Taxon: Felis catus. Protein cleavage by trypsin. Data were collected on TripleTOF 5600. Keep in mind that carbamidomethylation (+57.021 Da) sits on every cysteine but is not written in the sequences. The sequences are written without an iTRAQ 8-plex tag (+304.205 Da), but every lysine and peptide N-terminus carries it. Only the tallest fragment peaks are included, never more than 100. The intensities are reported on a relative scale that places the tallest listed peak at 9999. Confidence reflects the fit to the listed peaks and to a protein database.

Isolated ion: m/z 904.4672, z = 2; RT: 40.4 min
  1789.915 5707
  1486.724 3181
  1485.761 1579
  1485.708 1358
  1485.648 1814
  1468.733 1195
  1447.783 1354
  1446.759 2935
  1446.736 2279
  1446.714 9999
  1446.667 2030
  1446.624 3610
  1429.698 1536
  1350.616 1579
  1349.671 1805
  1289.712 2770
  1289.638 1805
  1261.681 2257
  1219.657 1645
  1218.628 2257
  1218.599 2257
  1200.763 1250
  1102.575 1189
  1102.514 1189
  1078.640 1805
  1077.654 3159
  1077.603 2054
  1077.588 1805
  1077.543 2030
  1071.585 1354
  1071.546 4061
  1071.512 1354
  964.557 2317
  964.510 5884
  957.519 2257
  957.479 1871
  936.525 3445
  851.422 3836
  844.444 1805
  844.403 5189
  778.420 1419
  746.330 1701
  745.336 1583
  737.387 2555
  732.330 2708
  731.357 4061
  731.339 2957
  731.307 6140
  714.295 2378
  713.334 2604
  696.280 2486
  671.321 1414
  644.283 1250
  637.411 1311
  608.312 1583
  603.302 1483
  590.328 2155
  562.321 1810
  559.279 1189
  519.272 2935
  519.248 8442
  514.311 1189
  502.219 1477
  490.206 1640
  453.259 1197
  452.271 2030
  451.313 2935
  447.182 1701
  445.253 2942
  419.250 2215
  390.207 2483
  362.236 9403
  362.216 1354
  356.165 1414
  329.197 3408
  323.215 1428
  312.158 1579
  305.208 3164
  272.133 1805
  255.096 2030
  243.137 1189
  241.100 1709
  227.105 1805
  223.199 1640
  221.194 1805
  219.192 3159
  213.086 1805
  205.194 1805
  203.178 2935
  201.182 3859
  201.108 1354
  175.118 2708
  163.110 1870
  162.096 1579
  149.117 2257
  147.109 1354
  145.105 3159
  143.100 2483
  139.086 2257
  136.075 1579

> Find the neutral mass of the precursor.
From (m/z − 1.00728) × 2 we get 1806.920 Da.

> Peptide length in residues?
Residue count: 13.

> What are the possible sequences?
#1 GPMFNLLPDETNR (confidence 99%)

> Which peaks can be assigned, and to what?
175.118 is y1, 390.207 is y3, 519.248 is y4, 731.339 is y6, 844.403 is y7, 957.519 is y8, 1071.546 is y9, 1218.599 is y10, 1349.671 is y11, 1446.714 is y12, 362.236 is b1, 590.328 is b3, 737.387 is b4, 964.510 is b6, 1077.603 is b7, 1289.712 is b9, 272.133 is y2-NH3, 502.219 is y4-NH3, 713.334 is y6-H2O, 714.295 is y6-NH3, 1429.698 is y12-NH3, 562.321 is a3, 936.525 is a6